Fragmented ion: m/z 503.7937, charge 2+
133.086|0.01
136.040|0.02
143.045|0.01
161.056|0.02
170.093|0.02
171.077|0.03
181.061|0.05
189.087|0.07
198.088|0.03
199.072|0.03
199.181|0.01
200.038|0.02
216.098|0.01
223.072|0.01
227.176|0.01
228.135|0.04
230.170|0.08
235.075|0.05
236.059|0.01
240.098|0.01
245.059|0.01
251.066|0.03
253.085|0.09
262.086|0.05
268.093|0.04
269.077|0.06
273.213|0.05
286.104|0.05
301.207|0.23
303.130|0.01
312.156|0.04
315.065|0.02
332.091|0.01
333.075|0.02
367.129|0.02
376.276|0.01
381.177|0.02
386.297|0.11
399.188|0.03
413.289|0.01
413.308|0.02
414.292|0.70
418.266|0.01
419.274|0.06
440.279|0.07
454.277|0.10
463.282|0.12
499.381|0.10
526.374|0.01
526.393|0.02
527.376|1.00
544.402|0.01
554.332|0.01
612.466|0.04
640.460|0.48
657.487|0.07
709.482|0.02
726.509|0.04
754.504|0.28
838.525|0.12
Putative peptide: (+229.16)-AIILNM(+15.99)S (95%)
Mods: a TMT 6/10/11-plex tag on the N-terminus and oxidation on M6
Formula: C41[13C]4H80N9[15N]O13S
Theoretical neutral mass: 1005.5732 Da
From protein: Isocitric dehydrogenase subunit beta (Idh3b, Q9VD58)
Location: 364-370
Species: Drosophila melanogaster
Observed mass: 1005.573 Da
Order taken from the database: M6-S7
Peak identities:
133.086|0.01 = unassigned
136.040|0.02 = unassigned
143.045|0.01 = unassigned
161.056|0.02 = unassigned
170.093|0.02 = unassigned
171.077|0.03 = unassigned
181.061|0.05 = unassigned
189.087|0.07 = y2-CH4SO
198.088|0.03 = unassigned
199.072|0.03 = unassigned
199.181|0.01 = internal-II-CO
200.038|0.02 = unassigned
216.098|0.01 = unassigned
223.072|0.01 = unassigned
227.176|0.01 = internal-II
228.135|0.04 = internal-LN
230.170|0.08 = whole tag
235.075|0.05 = y2-H2O
236.059|0.01 = unassigned
240.098|0.01 = unassigned
245.059|0.01 = unassigned
251.066|0.03 = unassigned
253.085|0.09 = y2
262.086|0.05 = internal-NM(+15.99)
268.093|0.04 = unassigned
269.077|0.06 = unassigned
273.213|0.05 = a1
286.104|0.05 = unassigned
301.207|0.23 = b1
303.130|0.01 = y3-CH4SO
312.156|0.04 = unassigned
315.065|0.02 = unassigned
332.091|0.01 = unassigned
333.075|0.02 = unassigned
367.129|0.02 = y3
376.276|0.01 = unassigned
381.177|0.02 = unassigned
386.297|0.11 = a2
399.188|0.03 = unassigned
413.289|0.01 = unassigned
413.308|0.02 = unassigned
414.292|0.70 = b2
418.266|0.01 = unassigned
419.274|0.06 = unassigned
440.279|0.07 = unassigned
454.277|0.10 = unassigned
463.282|0.12 = unassigned
499.381|0.10 = a3
526.374|0.01 = unassigned
526.393|0.02 = unassigned
527.376|1.00 = b3
544.402|0.01 = unassigned
554.332|0.01 = unassigned
612.466|0.04 = a4
640.460|0.48 = b4
657.487|0.07 = unassigned
709.482|0.02 = unassigned
726.509|0.04 = a5
754.504|0.28 = b5
838.525|0.12 = unassigned

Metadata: The sample was prepared from Drosophila melanogaster. Sample details: run type: fraction series; strain: w1118; material: thorax (skeletal muscle), male; mixed conditions: age 1 week and 8 weeks; fraction: 12. Protease for the digest: trypsin. Acquired on Orbitrap Fusion with HCD.